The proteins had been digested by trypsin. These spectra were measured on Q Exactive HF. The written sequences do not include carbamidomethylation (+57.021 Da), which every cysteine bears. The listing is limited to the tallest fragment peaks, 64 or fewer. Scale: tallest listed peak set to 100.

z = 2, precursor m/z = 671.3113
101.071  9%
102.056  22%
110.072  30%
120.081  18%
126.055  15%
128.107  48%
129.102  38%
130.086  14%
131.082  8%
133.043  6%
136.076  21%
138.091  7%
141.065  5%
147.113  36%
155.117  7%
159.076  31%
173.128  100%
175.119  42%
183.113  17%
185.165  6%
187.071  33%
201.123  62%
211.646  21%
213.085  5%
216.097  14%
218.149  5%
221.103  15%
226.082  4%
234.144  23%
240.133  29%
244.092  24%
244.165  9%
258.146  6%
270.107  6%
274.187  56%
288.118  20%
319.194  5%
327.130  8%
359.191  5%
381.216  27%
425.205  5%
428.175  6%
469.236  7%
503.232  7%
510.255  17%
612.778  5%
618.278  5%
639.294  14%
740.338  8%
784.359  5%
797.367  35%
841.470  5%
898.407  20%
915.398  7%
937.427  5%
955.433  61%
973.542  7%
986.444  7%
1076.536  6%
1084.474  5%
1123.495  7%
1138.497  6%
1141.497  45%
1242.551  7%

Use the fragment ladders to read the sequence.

Precursor record: m/z 671.3113 | charge 2+ | neutral mass 1340.608 Da.

y series (read from the C-terminus; start 19.018, water plus a proton):
y1 147.113: +128.095 = K
y2 234.144: +87.031 = S
y3 381.216: +147.072 = F
y4 510.255: +129.039 = E
y5 639.294: +129.039 = E
y6 740.338: +101.044 = T
y7 797.367: +57.029 = G
y8 898.407: +101.040 = T
y9 955.433: +57.026 = G
y10 1084.474: +129.041 = E
y11 1141.497: +57.023 = G
y12 1242.551: +101.054 = T
What is left from the last y ion to MH+: 99.06 = V

b series read N-terminus first; origin at a proton (1.007):
b2 201.123: +200.116 = a mass that would fit L/I + S, or T + V
b3 258.146: +57.023 = G

The match is VTGEGTGTEEFSK (calculated mass 1340.610 Da).

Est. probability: 0.99
What each peak is:
* 102.06 = imm. E
* 120.08 = imm. F
* 129.10 = y1-H2O+
* 130.09 = y1-NH3+
* 131.08 = internal TG-CO
* 141.07 = internal TG-H2O
* 147.11 = y1+
* 159.08 = internal TG
* 173.13 = a2+
* 183.11 = b2-H2O+
* 187.07 = internal GE
* 201.12 = b2+
* 216.10 = internal GTG
* 226.08 = internal GEG-H2O
* 234.14 = y2+
* 240.13 = b3-H2O+
* 244.09 = internal GEG
* 258.15 = b3+
* 270.11 = internal TGE-H2O
* 288.12 = internal TGE
* 381.22 = y3+
* 510.26 = y4+
* 612.78 = y12-H2O++
* 639.29 = y5+
* 740.34 = y6+
* 797.37 = y7+
* 898.41 = y8+
* 937.43 = y9-H2O+
* 955.43 = y9+
* 1084.47 = y10+
* 1123.50 = y11-H2O+
* 1141.50 = y11+
* 1242.55 = y12+